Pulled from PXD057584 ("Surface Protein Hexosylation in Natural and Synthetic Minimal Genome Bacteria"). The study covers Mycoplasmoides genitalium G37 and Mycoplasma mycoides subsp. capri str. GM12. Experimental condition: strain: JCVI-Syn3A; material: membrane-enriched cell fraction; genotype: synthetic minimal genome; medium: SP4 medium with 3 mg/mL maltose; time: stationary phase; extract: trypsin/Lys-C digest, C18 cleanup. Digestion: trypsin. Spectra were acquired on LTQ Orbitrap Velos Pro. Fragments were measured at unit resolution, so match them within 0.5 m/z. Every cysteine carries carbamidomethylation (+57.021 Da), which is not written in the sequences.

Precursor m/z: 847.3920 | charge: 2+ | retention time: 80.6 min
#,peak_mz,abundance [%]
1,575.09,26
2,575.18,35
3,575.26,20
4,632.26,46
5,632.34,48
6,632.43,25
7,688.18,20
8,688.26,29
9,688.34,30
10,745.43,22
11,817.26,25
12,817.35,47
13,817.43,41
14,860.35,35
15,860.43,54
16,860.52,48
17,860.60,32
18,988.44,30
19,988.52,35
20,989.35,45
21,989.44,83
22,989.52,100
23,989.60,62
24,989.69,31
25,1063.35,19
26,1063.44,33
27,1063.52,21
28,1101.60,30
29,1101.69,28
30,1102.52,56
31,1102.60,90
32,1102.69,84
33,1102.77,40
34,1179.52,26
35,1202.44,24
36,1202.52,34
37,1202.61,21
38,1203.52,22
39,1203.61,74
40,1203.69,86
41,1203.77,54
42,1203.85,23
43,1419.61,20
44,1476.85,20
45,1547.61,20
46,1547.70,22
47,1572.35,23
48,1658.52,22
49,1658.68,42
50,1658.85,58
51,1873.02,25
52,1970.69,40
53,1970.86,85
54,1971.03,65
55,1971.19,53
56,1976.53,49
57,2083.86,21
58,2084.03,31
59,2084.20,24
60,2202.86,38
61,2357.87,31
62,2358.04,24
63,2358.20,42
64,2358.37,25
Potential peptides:
* CGCLTLEDLDQ(deam)IQK	likely
* CGCLTLEDLDQIQ(deam)K	unlikely
From protein: L-lactate dehydrogenase (ldh, P62054); Protein positions: 203-216; Measured neutral mass: 1692.769 Da
Identified fragments (top candidate): 575.26: b5-NH3; 632.34: y5; 688.34: b6-NH3; 745.43: y6; 860.43: y7; 989.52: y8; 1102.60: y9; 1203.69: y10; 1419.61: b12; 1476.85: y12; 1547.70: b13